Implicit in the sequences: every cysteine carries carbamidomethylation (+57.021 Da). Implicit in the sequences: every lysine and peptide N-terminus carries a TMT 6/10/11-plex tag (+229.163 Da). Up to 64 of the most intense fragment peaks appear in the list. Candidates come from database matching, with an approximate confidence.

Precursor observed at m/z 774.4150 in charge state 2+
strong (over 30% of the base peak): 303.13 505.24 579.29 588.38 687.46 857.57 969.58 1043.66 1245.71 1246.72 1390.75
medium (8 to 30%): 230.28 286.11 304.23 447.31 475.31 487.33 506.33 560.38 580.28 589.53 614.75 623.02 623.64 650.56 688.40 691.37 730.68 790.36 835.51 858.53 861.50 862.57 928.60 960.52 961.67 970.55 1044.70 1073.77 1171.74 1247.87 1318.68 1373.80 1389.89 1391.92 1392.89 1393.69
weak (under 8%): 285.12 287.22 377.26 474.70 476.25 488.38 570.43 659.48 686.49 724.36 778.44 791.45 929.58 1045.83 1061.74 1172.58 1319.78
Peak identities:
303.13: y2
505.24: y4
691.37: y6
790.36: y7
861.50: y8
960.52: y9
287.22: b1
475.31: b3
588.38: b4
687.46: b5
857.57: b7
928.60: b8
1043.66: b9
1245.71: b11
1373.80: b12
285.12: y2-H2O
286.11: y2-NH3
487.33: y4-H2O
570.43: b4-H2O
447.31: a3
560.38: a4
659.48: a5
476.25: b3 M+1
506.33: y4 M+1
589.53: b4 M+1
688.40: b5 M+1
791.45: y7 M+1
858.53: b7 M+1
862.57: y8 M+1
929.58: b8 M+1
961.67: y9 M+1
1044.70: b9 M+1
1246.72: b11 M+1
Best candidate: GSTIVAVADSDQR - 0.99
Precursor mass error: +0.0 ppm
Share of listed intensity explained: 65%
Backbone bonds with an ion: 10 of 12
Protein: Gfo/Idh/MocA-like oxidoreductase N-terminal domain-containing protein (PECAL_3P16000, A0A8J2SEZ9)
Measured neutral mass: 1546.815 Da
Residues the ladder does not order: S2-T3, S10-D11

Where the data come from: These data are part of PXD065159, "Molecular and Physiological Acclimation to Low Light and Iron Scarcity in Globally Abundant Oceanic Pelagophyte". Taxonomy: Pelagomonas calceolata. The sample: strain: CCMP1756; material: cells; medium: Aquil synthetic seawater; mixed conditions: iron replete, deplete and resupply at high and low light, day and night, plus pooled reference; fraction: 3. Digest: trypsin. Setup: LTQ Orbitrap Velos, CID. Fragment masses are of low resolution, good to about 0.5 m/z.